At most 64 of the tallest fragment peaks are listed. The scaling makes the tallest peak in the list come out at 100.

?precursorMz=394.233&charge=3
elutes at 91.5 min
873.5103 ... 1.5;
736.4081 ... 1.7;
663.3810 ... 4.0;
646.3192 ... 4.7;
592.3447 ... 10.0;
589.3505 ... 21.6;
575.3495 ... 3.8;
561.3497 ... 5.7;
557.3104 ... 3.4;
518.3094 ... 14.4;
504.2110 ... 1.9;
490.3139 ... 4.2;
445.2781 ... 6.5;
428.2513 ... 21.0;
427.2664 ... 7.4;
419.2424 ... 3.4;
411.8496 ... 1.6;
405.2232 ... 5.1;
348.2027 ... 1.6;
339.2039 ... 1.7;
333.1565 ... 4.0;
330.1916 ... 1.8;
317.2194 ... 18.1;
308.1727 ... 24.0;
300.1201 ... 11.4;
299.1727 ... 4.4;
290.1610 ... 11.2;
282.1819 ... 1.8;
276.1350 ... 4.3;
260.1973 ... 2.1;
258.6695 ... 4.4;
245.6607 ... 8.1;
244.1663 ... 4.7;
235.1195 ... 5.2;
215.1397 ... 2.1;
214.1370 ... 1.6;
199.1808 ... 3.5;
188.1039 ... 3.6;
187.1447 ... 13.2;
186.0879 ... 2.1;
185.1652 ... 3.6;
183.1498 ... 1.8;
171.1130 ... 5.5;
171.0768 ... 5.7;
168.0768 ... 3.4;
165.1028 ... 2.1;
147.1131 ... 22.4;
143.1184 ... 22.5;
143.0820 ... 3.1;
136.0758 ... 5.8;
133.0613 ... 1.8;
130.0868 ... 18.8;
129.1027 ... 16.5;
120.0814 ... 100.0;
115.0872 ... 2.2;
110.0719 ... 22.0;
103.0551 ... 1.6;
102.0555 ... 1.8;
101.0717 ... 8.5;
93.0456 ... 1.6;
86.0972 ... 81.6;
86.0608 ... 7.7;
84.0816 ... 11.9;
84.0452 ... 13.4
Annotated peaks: 147.1131 y1 +K; 260.1973 y2 +L; 317.2194 y3 +G; 445.2781 y4 +Q; 592.3447 y5 +F; 663.3810 y6 +A; 873.5103 y8 +PL; 171.1130 b2 +GI; 308.1727 b3 +H; 405.2232 b4 +P; 518.3094 b5 +L; 589.3505 b6 +A; 736.4081 b7 +F; 129.1027 y1-H2O; 130.0868 y1-NH3; 427.2664 y4-H2O; 428.2513 y4-NH3; 290.1610 b3-H2O; 143.1184 a2; 490.3139 a5; 561.3497 a6; 186.0879 QG internal; 235.1195 HP internal; 276.1350 FQ internal; 282.1819 PLA internal; 299.1727 QGL internal; 333.1565 FQG internal; 348.2027 IHP internal; 419.2424 HPLA internal; 557.3104 PLAFQ internal; 84.0452 imm(Q-NH3); 84.0816 imm(K-NH3); 86.0972 imm(L/I); 101.0717 imm(Q); 110.0719 imm(H); 120.0814 imm(F)
Peptide call: GIHPLAFQGLK
ID confidence: 99%
Elemental formula: C56H89N15O13
Bonds covered: 9 of 10
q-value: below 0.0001
Protein: Podocan (Podn, Q7TQ62)
Location: 350-360
Organism: Mus musculus

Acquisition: Species sampled: Mus musculus. Enzyme: trypsin. The instrument was Q Exactive HF.